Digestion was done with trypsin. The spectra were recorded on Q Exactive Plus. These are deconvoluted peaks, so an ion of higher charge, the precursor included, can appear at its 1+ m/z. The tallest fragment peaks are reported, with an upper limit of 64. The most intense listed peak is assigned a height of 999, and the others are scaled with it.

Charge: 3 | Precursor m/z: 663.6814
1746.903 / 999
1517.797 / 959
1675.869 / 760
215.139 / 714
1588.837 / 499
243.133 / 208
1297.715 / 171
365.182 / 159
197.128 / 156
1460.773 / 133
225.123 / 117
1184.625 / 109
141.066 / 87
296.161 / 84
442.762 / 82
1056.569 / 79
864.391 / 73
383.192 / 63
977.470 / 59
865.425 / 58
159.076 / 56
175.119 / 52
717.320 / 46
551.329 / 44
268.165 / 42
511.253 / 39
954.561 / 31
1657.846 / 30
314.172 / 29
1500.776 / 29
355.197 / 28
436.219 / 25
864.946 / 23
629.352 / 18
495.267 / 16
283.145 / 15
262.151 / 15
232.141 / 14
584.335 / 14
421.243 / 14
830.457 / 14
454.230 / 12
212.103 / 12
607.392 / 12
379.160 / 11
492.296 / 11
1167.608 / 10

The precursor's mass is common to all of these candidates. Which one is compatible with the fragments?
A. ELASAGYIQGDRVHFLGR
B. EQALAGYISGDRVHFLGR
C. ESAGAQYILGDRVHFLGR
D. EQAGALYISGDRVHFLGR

ELASAGYIQGDRVHFLGR, listed as A. Series b and y, matched ions: 15 for A, 6 for B, 6 for C and 6 for D.

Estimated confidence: confident
Peak assignments:
141.066  internal-AS-H2O
159.076  internal-AS
175.119  y1
215.139  a2
225.123  b2-H2O
232.141  y2
243.133  b2
296.161  b3-H2O
314.172  b3
379.160  internal-SAGY
383.192  b4-H2O
442.762  y7^2+
454.230  b5-H2O
492.296  y4
511.253  b6-H2O
629.352  y5
864.946  y16-H2O^2+
1056.569  y9
1167.608  y10-NH3
1184.625  y10
1297.715  y11
1460.773  y12
1500.776  y13-NH3
1517.797  y13
1588.837  y14
1657.846  y15-H2O
1675.869  y15
1746.903  y16